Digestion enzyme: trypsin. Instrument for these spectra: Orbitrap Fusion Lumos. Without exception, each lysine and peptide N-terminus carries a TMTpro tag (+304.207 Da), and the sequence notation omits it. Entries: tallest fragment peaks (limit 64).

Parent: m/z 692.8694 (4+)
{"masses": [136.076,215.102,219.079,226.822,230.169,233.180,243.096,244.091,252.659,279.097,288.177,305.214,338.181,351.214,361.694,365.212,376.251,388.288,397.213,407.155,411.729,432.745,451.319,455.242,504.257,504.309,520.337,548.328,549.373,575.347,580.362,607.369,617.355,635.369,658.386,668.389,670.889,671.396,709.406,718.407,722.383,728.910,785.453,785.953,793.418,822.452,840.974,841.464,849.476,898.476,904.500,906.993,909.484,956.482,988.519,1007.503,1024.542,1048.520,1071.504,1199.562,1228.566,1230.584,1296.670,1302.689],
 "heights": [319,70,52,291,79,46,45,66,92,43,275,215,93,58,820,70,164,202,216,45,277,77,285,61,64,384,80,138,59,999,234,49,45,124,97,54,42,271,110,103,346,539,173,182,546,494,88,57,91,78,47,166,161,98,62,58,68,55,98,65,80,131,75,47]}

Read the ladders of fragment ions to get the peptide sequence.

The 4+ precursor at m/z 692.8694 corresponds to a neutral mass of 2767.448 Da.

y series, C-terminal end first, starting from the mass of water plus a proton (19.018):
y1 451.319: +432.301 = K(+304.21)
y2 580.362: +129.043 = E
y3 709.406: +129.044 = E
y4 822.452: +113.046 = P(+15.99)
y5 909.484: +87.032 = S
From the final y ion to the whole peptide (MH+): 1858.97 = an unassigned stretch

b fragments, read from the N-terminus, starting with one proton (1.007):
b1 376.251: +375.244 = A with the terminal +304.21
b2 504.309: +128.058 = Q
b3 575.347: +71.038 = A
b4 722.383: +147.036 = M(+15.99)
b5 793.418: +71.035 = A
b6 956.482: +163.064 = Y
b7 1071.504: +115.022 = D
b8 1199.562: +128.058 = Q

From b 1199.562, y 909.484 and the neutral mass: 660.42 = an unassigned stretch

So far the sequence reads AQAM[Oxidation]AYDQ(660.42 Da)SP[Oxidation]EEK, with masses in place of the unread parts.

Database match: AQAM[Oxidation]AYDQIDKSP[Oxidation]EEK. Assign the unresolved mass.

660.42 Da is IDK[TMTpro], whose residues add up to 660.413.
Peptide mass: 2767.452 Da (calculated).

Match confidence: 0.90
Fragment ions:
* 451.319 = y1
* 580.362 = y2
* 709.406 = y3
* 822.452 = y4
* 411.729 = y4++
* 909.484 = y5
* 455.242 = y5++
* 671.396 = y6++
* 728.910 = y7++
* 785.453 = y8++
* 849.476 = y9++
* 906.993 = y10++
* 988.519 = y11++
* 376.251 = b1
* 504.309 = b2
* 575.347 = b3
* 722.383 = b4
* 793.418 = b5
* 956.482 = b6
* 1071.504 = b7
* 1199.562 = b8
* 840.974 = y9-NH3++
* 898.476 = y10-NH3++
* 658.386 = b4-CH4SO
* 215.102 = internal-P[Oxidation]E-CO
* 219.079 = internal-AM[Oxidation]
* 243.096 = internal-P[Oxidation]E
* 244.091 = internal-DQ
* 279.097 = internal-YD
* 407.155 = internal-YDQ
* 520.337 = internal-KS
* 617.355 = internal-DKS-H2O
* 635.369 = internal-DKS
* 136.076 = immonium Y
* 305.214 = intact tag
* 785.953 = y8++ isotope